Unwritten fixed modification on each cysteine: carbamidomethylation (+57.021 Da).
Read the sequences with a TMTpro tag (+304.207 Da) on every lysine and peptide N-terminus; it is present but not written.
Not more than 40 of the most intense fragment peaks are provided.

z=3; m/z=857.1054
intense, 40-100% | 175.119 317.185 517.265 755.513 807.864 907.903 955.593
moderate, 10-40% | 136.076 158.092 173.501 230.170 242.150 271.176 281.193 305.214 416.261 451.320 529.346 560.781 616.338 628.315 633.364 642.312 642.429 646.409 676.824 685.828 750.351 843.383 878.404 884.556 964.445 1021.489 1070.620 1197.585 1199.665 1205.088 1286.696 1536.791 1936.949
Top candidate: GRDPTSDSYSEDAELLLQIR (99%)
Calculated monoisotopic mass: 2568.2992 Da
Error: -1.9 ppm
Share of listed intensity explained: 85%
Source protein: SUMO-activating enzyme subunit 1 (Sae1, Q6AXQ0)
Residues: 257-276
Taxon: Rattus norvegicus
Observed mass: 2568.294 Da
Fragment matches: 517.265 -> b7²⁺; 955.593 -> y8; 317.185 -> b3²⁺; 807.864 -> b12²⁺; 907.903 -> b14²⁺; 175.119 -> y1; 755.513 -> y6; 1536.791 -> y13; 964.445 -> b15²⁺; 1070.620 -> y9; 529.346 -> y4; 642.429 -> y5; 1286.696 -> y11; 843.383 -> b13²⁺; 616.338 -> b3-NH3; 884.556 -> y7; 642.312 -> b9²⁺; 136.076 -> imm. Y; 560.781 -> b8²⁺; 1936.949 -> y17; 416.261 -> y3; 305.214 -> cleaved tag; 750.351 -> b11²⁺; 633.364 -> b3; 1199.665 -> y10; 158.092 -> y1-NH3; 271.176 -> y2-NH3; 242.150 -> int(LQ); 685.828 -> b10²⁺; 676.824 -> b10-H2O²⁺

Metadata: The sample under study is from Rattus norvegicus. Sample details: material: whole brain. Proteins were digested with trypsin. Recorded with HCD fragmentation (instrument: Orbitrap Fusion).